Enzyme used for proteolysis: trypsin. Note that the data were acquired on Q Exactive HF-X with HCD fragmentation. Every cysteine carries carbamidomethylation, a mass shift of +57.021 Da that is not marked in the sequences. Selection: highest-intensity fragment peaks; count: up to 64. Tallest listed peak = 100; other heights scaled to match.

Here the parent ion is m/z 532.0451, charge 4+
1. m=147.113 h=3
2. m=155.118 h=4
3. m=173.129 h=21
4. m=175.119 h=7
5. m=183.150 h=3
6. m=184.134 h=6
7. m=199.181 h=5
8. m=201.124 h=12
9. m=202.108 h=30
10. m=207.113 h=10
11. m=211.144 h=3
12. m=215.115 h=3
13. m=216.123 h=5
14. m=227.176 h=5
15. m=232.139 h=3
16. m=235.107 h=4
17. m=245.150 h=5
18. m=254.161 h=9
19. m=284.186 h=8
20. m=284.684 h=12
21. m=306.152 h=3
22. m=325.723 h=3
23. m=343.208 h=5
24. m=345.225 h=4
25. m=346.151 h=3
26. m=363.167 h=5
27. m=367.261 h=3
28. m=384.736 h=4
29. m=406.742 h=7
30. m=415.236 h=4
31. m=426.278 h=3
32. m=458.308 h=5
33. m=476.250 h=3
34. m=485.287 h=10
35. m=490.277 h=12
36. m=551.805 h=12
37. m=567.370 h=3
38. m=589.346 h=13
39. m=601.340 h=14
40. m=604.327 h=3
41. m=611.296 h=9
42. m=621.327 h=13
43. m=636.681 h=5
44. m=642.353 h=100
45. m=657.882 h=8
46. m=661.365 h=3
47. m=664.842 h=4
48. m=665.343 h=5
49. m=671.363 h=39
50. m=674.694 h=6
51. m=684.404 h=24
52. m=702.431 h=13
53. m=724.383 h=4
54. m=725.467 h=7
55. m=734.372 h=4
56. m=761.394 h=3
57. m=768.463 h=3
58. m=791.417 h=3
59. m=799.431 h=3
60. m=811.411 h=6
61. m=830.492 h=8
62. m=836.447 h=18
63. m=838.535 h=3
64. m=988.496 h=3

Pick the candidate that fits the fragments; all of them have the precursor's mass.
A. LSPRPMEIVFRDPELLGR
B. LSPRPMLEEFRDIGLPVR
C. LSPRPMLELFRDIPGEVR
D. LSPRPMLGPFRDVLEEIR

LSPRPMEIVFRDPELLGR, option A.

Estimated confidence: 99%
Fragment annotation: 175.119 y1; 232.139 y2; 345.225 y3; 458.308 y4; 684.404 y6; 799.431 y7; 551.805 y9²⁺; 601.340 y10²⁺; 657.882 y11²⁺; 836.447 y14²⁺; 642.353 y16³⁺; 671.363 y17³⁺; 201.124 b2; 811.411 b7; 215.115 y2-NH3; 665.343 b6-NH3; 761.394 b13-NH3²⁺; 173.129 a2; 199.181 internal-LL-CO; 227.176 internal-LL; 254.161 internal-PR; 611.296 internal-PRPME; 724.383 internal-PRPMEI
Probable second peptide in the scan: SFQLVFPAR [z=2] - 235.107 b2; 343.208 y3; 363.167 b3; 476.250 b4; 490.277 y4; 589.346 y5; 702.431 y6; 830.492 y7